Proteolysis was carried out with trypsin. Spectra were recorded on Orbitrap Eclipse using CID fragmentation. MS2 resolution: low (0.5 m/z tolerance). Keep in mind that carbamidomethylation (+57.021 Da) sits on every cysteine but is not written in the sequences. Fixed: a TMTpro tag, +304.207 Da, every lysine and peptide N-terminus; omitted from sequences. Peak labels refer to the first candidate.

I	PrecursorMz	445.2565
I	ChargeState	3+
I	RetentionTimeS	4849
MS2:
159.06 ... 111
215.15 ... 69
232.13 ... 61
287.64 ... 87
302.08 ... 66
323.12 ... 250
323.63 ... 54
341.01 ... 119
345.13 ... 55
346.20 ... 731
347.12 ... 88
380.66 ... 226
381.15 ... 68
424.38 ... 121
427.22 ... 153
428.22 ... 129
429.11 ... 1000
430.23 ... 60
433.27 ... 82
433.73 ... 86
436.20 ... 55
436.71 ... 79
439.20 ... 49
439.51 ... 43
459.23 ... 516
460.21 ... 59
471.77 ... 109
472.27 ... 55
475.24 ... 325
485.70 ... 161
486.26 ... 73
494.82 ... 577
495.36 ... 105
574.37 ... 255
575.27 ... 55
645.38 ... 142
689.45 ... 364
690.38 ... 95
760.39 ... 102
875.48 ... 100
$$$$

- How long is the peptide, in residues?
  Peptide length = 9 residues.

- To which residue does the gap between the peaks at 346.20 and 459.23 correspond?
  The gap comes to 113.03. The residue that fits is leucine or isoleucine (L/I), residue mass 113.08.

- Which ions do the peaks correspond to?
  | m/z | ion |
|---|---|
| 232.13 | y2 +GR |
| 346.20 | y3 +N |
| 459.23 | y4 +L |
| 645.38 | y5 +W |
| 323.12 | y5(2+) |
| 760.39 | y6 +D |
| 380.66 | y6(2+) |
| 475.24 | b2 +AV |
| 574.37 | b3 +V |
| 689.45 | b4 +D |
| 345.13 | b4(2+) |
| 875.48 | b5 +W |
| 494.82 | b6(2+) +L |
| 215.15 | y2-17 |
| 429.11 | b5-18(2+) |
| 485.70 | b6-18(2+) |
| 439.51 | precursor-18(3+) |
| 159.06 | immonium W |
| 460.21 | y4 M+1 |
| 575.27 | b3 M+1 |
| 690.38 | b4 M+1 |

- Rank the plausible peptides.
  AVVDWLNGR [high]

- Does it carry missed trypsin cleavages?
  None were missed.

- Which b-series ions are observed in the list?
  b2, b3, b4, b5 and b6.

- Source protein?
  Xaa-Pro dipeptidyl-peptidase C-terminal domain-containing protein (KY5_7108, A0A291QKT7), residues 177 to 185 (not unique: other genes encoding it, 1).